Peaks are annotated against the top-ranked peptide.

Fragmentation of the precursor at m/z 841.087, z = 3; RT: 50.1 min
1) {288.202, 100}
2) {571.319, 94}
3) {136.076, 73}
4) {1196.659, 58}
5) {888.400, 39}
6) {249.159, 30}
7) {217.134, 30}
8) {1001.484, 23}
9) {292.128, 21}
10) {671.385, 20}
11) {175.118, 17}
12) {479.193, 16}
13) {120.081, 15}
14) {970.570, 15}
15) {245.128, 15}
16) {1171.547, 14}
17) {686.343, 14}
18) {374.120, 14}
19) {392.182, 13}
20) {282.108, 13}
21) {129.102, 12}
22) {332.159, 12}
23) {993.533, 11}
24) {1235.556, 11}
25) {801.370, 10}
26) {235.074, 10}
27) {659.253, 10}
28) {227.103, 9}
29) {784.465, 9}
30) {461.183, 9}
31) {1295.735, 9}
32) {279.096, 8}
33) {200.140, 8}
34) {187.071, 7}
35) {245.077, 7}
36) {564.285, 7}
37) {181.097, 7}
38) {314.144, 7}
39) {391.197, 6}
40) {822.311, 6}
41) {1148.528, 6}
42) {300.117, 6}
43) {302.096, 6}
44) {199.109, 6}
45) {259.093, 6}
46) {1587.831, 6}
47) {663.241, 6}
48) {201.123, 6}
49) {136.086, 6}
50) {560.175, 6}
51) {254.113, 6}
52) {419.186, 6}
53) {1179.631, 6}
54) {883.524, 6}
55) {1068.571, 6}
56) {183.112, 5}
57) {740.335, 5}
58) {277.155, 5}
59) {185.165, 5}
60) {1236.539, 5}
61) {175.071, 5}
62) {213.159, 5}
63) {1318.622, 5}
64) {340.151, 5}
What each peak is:
ion	m/z
y6	671.39
y7	784.47
y8	883.52
y9	970.57
y11	1196.66
y12	1295.74
b2	277.16
b3	392.18
y1-H2O	129.10
y11-NH3	1179.63
a2	249.16
int. DAD	302.10
int. DEE	374.12
int. VYQ	391.20
imm. Y	136.08
Candidate: IYDADEEVYQVPESVLPRVDGK [probable]
Mods: none
Formula: C112H173N27O39
Monoisotopic mass: 2520.2384 Da
Matched intensity: 30%
Bonds covered: 8 of 21
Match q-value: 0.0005
Residues whose order the peaks leave open: I1-Y2, A4-Q10, P12-E13, P17-K22
Apparently also in the isolation window: DSPFSM[Oxidation]ISDDPADIR/2 at m/z 841.37, with y1 175.12, y2 288.20, b3 300.12, y5 571.32, y6 686.34, y7 801.37, y8 888.40, y9 1001.48, y10 1148.53, y11 1235.56

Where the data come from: Sample conditions: material: conidial surface peptides (trypsin shaving); medium: potato dextrose agar. Proteolysis: trypsin. The spectra were recorded on Q Exactive HF.